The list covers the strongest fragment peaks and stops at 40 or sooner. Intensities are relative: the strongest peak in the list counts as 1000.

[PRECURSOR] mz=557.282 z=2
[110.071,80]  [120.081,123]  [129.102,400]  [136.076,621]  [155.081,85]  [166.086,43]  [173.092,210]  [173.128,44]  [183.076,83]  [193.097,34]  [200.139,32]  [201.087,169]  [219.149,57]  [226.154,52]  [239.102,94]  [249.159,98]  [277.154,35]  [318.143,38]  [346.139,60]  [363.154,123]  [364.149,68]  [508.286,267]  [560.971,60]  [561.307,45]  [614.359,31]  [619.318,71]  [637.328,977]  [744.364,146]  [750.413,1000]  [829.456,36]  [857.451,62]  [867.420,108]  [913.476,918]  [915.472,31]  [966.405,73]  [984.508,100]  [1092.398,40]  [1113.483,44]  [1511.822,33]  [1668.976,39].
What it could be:
1) EAYLERIGY | 99%
Mods: none; Theoretical neutral mass: 1112.5502 Da; From protein: Arylamine N-acetyltransferase 1 (NAT1, P18440); Residues whose order the peaks leave open: R6-I7, G8-Y9
Marked peaks: y2+ 239.10, y4+ 508.29, y5+ 637.33, y6+ 750.41, y7+ 913.48, y8+ 984.51, b2+ 201.09, b3+ 364.15, y5-H2O+ 619.32, b2-H2O+ 183.08, b3-H2O+ 346.14, b6-H2O+ 744.36, b7-H2O+ 857.45, a2+ 173.09, int YL-CO 249.16, int YL 277.15, Imm-Y 136.08

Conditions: The sample: organism: Homo sapiens infected with Mycobacterium bovis BCG; strain: THP-1; material: macrophage-like cells (PMA-differentiated); treatment: infection with BCG-GFP; extract: HLA class I-bound peptides (W6/32 immunoprecipitation); fraction: pooled even HPLC fractions. Digestion protocol: none (no protease). MS used: Orbitrap Fusion Lumos.